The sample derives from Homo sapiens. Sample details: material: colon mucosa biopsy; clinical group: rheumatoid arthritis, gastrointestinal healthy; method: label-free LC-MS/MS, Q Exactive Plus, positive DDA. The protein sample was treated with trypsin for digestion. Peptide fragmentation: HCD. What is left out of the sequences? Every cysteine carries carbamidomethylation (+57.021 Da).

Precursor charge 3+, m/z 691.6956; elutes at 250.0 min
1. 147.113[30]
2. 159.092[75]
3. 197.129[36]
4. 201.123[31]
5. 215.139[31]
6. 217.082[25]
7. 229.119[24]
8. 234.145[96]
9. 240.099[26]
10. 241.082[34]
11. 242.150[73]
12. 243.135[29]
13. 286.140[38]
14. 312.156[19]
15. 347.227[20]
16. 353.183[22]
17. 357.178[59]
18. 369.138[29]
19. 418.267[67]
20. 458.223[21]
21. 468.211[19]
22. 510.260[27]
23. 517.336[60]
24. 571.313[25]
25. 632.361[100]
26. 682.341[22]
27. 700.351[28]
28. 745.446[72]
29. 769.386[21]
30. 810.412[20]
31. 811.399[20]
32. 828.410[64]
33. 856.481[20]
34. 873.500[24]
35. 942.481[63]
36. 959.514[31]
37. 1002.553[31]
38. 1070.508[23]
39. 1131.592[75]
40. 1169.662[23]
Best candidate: LQDTLEQIEEQLDVALSK as its M+1 isotope, very likely
Modified residues: none
Formula: C89H150N22O34
Calculated mass: 2071.0685 Da
Source protein: Syndetin (VPS50, Q96JG6)
Position in protein: 226-243
Order taken from the database: L1-Q2
Fragment annotation:
* 147.113 = y1 +K
* 234.145 = y2 +S
* 347.227 = y3 +L
* 418.267 = y4 +A
* 517.336 = y5 +V
* 632.361 = y6 +D
* 745.446 = y7 +L
* 873.500 = y8 +Q
* 1002.553 = y9 +E
* 1131.592 = y10 +E
* 242.150 = b2 +LQ
* 357.178 = b3 +D
* 458.223 = b4 +T
* 571.313 = b5 +L
* 700.351 = b6 +E
* 828.410 = b7 +Q
* 201.123 = y4-NH3²⁺
* 856.481 = y8-NH3
* 682.341 = b6-H2O
* 197.129 = int TL-H2O
* 215.139 = int TL
* 217.082 = int DT
* 229.119 = int LD
* 243.135 = int LE
* 286.140 = int DVA